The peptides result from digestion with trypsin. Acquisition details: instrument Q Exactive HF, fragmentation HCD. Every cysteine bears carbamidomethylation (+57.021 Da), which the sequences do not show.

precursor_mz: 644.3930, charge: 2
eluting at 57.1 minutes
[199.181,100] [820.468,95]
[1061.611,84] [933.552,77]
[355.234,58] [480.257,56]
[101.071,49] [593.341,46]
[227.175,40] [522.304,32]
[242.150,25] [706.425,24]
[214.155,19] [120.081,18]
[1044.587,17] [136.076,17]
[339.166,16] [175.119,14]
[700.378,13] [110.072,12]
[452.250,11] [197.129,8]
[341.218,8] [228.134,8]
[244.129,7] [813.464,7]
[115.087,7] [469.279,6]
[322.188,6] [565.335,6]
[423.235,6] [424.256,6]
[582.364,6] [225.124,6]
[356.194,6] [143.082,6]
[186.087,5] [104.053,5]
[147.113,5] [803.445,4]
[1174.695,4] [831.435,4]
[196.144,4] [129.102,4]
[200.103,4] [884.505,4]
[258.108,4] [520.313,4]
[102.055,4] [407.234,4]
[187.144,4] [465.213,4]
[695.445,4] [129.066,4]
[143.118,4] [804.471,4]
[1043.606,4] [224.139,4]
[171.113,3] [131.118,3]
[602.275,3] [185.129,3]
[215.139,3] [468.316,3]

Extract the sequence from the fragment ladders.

The neutral mass of the precursor (m/z 644.3930, 2+) is 1286.771 Da.

y series, reading in from the C-terminus, initial value water plus a proton (19.018):
y1 175.119: +156.101 = R
y2 322.188: +147.069 = F
y3 423.235: +101.047 = T
y4 480.257: +57.022 = G
y5 593.341: +113.084 = L/I
y6 706.425: +113.084 = L/I
y7 820.468: +114.043 = N
y8 933.552: +113.084 = L/I
y9 1061.611: +128.059 = Q
y10 1174.695: +113.084 = L/I
The gap from the last y ion to the whole peptide (MH+) is 113.08, which corresponds to L/I

In the b series, reading runs from the N-terminus and begins at a proton (1.007):
b2 227.175: +226.168 = tentatively L/I + L/I
b3 355.234: +128.059 = Q
b4 468.316: +113.082 = L/I
b5 582.364: +114.048 = N
b6 695.445: +113.081 = L/I

The match is IIQINLIGTFR (calculated mass 1286.771 Da). Caveat: nothing in these steps tells L from I.

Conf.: very strong, 99%
Interpreted peaks: immonium Q (101.071), immonium F (120.081), int(IG-CO) (143.118), int(IG) (171.113), y1+ (175.119), a2+ (199.181), int(IQ-CO) (214.155), b2+ (227.175), int(IN) (228.134), int(IQ) (242.150), y2+ (322.188), int(INL) (341.218), b3+ (355.234), int(QIN) (356.194), y3+ (423.235), b4+ (468.316), int(IQIN) (469.279), y4+ (480.257), y9-H2O++ (522.304), b5-NH3+ (565.335), b5+ (582.364), y5+ (593.341), b6+ (695.445), y6+ (706.425), y7-NH3+ (803.445), y7+ (820.468), y8+ (933.552), y9-H2O+ (1043.606), y9-NH3+ (1044.587), y9+ (1061.611), y10+ (1174.695)